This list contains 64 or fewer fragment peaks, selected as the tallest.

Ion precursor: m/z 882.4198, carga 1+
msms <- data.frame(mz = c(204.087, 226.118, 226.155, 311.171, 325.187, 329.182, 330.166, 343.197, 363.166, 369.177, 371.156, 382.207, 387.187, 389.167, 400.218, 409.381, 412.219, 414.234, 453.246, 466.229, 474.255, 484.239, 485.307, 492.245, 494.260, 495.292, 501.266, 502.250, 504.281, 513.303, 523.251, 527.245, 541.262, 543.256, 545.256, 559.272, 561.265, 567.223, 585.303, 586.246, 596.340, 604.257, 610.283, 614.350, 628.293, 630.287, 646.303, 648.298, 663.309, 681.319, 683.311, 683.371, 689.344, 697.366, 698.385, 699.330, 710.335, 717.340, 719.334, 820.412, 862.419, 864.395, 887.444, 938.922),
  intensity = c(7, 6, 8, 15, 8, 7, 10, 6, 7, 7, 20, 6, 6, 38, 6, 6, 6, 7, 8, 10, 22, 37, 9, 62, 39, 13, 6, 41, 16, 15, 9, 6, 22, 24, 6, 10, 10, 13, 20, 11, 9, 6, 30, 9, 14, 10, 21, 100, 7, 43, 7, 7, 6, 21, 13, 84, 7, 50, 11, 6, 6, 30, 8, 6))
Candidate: TASEIGSAF
Chance of being right: 0.99
Modified residues: none
Theoretical neutral mass: 881.4131 Da
Precursor error: -0.6 ppm
Matched intensity: 40%
Bond coverage: 6 of 8
From protein: Ubiquitin carboxyl-terminal hydrolase BAP1 (BAP1, Q92560)
Residues: 495-503
Observed mass: 881.413 Da
Residues the ladder does not order: T1-A2, S3-E4
What each peak is: y5 = 494.260 | y7 = 710.335 | b4 = 389.167 | b5 = 502.250 | b6 = 559.272 | b7 = 646.303 | b8 = 717.340 | y4-18 = 363.166 | b4-18 = 371.156 | b5-18 = 484.239 | b6-18 = 541.262 | b7-18 = 628.293 | b8-18 = 699.330 | a5 = 474.255 | a8 = 689.344 | internal IGSA = 329.182 | internal SEI = 330.166 | internal SEIG = 387.187

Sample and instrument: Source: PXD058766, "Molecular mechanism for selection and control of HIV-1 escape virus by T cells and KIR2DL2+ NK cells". The study's record names Homo sapiens and Human immunodeficiency virus 1. HLA class I-peptide complexes immunoprecipitated with W6/32 from infected cells, acid-eluted, RP-HPLC pre-fractionated into odd/even pools; nanoLC C18 60 min gradient, Q Exactive HF-X DDA, HCD. Sample conditions: strain: CD4.221-C*12:02; material: B lymphoblastoid cells; treatment: HIV-1 NL4-3 PolV472A infection; genotype: virus Pol V472A mutant; time: 3 days post infection; extract: HLA class I peptides (W6/32 immunoprecipitation); fraction: even fraction pool. Data were acquired on peptides that had not been treated with a protease.